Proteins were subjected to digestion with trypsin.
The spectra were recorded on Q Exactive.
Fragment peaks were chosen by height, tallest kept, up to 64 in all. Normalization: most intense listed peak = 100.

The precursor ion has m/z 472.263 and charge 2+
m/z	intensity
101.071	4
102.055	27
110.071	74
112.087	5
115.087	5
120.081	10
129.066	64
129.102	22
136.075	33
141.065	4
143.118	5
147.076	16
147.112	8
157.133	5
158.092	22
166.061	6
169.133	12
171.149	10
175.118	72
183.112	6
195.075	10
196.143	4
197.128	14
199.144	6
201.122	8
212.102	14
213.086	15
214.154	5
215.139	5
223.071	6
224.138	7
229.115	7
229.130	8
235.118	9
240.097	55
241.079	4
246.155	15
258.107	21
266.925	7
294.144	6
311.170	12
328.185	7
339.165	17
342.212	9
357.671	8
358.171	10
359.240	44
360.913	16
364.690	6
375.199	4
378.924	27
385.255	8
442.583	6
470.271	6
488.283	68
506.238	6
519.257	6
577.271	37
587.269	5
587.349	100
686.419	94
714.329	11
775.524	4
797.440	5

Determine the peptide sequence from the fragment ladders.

The 2+ precursor ion, m/z 472.263, has neutral mass 942.511 Da.

The y ladder begins at 19.018 (water plus a proton) and is read from the C-terminus:
y1 175.118: +156.100 = R
y2 246.155: +71.037 = A
y3 359.240: +113.085 = L/I
y4 488.283: +129.043 = E
y5 587.349: +99.066 = V
y6 686.419: +99.070 = V
Subtracting the last y ion from MH+: 257.10 = a gap (could be A + W, or C(+57.02) + P, or E + Q, in either order)

Reading, N- to C-terminus: {257.10}VVELAR (unresolved stretches are given as masses). L is written for L/I.

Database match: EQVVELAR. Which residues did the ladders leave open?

The gap of 257.10 is EQ, calculated 257.101.
Calculated mass 942.513 Da; observed 942.511 Da.

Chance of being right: 99%
Fragment matches:
mz,ion
175.118,y1 +R
246.155,y2 +A
359.240,y3 +L
488.283,y4 +E
587.349,y5 +V
686.419,y6 +V
258.107,b2 +EQ
158.092,y1-NH3
229.130,y2-NH3
342.212,y3-NH3
470.271,y4-H2O
797.440,y7-NH3
240.097,b2-H2O
241.079,b2-NH3
339.165,b3-H2O
102.055,a1
171.149,internal-VV-CO
199.144,internal-VV
328.185,internal-VVE
101.071,imm. Q
112.087,imm. R-NH3
Probably co-isolated: QLM(+15.99)PDVHAMAER, charge 3, m/z 471.89; its peaks: y3 375.199, y4 506.238, y5 577.271, y6 714.329